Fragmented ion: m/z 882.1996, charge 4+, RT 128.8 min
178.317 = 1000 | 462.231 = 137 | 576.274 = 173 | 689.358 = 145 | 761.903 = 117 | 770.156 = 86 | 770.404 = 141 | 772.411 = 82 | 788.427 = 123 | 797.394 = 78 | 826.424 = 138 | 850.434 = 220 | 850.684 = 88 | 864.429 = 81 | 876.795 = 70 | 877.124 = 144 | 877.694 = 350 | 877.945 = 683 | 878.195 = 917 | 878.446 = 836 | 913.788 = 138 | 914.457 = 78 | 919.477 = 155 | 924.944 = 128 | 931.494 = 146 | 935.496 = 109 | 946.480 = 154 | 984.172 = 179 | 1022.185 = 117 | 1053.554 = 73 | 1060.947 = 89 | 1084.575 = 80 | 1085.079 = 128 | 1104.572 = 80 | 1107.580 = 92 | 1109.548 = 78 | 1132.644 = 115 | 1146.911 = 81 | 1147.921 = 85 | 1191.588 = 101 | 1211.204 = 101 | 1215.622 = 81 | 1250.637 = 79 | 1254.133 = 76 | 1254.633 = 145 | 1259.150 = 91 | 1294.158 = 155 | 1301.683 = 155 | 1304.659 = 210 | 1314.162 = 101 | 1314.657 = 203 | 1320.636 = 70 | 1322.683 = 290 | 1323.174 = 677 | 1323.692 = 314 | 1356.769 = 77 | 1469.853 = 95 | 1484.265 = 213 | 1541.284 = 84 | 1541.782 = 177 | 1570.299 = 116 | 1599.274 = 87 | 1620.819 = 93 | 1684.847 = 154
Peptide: AIKDIKEQEVYMGEIPLMTENGTFVINGTER, probability 99%
PTMs: none; Molecular formula: C154H249N39O51S2; Calculated mass: 3524.7531 Da; Error: +4.6 ppm; Bonds covered: 15 of 30; Residues the ladder does not order: I2-K3, D4-G13, I15-P16, L17-M18, N21-G22, G28-E30
What each peak is:
mz,ion
878.195,p-NH3++++ isotope
878.446,p-NH3++++ 2nd isotope
877.945,p-NH3++++
877.694,p-H2O++++
1484.265,c_26++
1304.659,c_23++
984.172,b_26+++
1541.782,c_27++ isotope
576.274,y_5
919.477,z_8
1684.847,c_30++
946.480,y_17++
931.494,c_16++
1254.633,c_22++ isotope
689.358,y_6
826.424,c_14++
462.231,y_4
788.427,y_7
761.903,c_13++
1022.185,b_27+++
935.496,y_8
1191.588,z_11
1599.274,z_28++
1541.284,c_27++
772.411,z_7
864.429,b_23+++
1146.911,z_30+++
914.457,b_16-NH3++
1254.133,c_22++
1053.554,c_18++
1320.636,z_12

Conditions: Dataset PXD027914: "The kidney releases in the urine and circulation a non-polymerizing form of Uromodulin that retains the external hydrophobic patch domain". Experimental condition: organism: Homo sapiens; method: Orbitrap Fusion Lumos, trypsin digest, EThcD. Proteins were subjected to digestion with trypsin. For these spectra the fragmentation method was EThcD.